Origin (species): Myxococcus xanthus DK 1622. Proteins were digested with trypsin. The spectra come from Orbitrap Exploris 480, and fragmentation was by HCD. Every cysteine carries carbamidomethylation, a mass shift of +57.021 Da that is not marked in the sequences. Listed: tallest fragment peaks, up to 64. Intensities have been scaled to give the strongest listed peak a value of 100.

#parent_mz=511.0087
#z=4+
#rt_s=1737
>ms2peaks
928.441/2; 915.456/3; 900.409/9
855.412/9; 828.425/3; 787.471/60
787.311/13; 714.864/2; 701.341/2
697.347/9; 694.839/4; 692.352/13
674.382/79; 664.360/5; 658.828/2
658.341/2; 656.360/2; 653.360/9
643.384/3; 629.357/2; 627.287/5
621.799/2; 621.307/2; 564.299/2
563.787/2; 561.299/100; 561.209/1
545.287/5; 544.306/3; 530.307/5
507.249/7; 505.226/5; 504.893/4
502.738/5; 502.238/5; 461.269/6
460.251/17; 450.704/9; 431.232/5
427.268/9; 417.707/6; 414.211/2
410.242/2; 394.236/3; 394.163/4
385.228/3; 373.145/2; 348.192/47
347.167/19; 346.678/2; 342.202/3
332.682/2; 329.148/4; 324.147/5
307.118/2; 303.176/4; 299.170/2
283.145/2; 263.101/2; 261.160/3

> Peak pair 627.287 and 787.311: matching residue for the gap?
For a gap of 160.024, the match is cysteine (C) with carbamidomethylation, with residue mass 160.031.

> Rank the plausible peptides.
1. KQGLPEFDLIICDEAHR (99%)

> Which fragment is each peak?
394.16 y6++, 410.24 b4-NH3, 427.27 b4, 450.70 y7++, 507.25 y8++, 563.79 y9++, 621.31 y10++, 627.29 y5, 653.36 b6, 694.84 y11++, 787.31 y6, 855.41 y14-H2O++, 900.41 y7, 915.46 b8

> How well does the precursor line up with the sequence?
Calc. m/z 511.0097, error -2.0 ppm.

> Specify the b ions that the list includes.
b4, b6 and b8.

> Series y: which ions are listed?
y5, y6, y7, y8, y9, y10 and y11.

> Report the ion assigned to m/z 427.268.
The peak at m/z 427.268 belongs to b4, i.e. the first 4 residues (KQGL), charge 1+.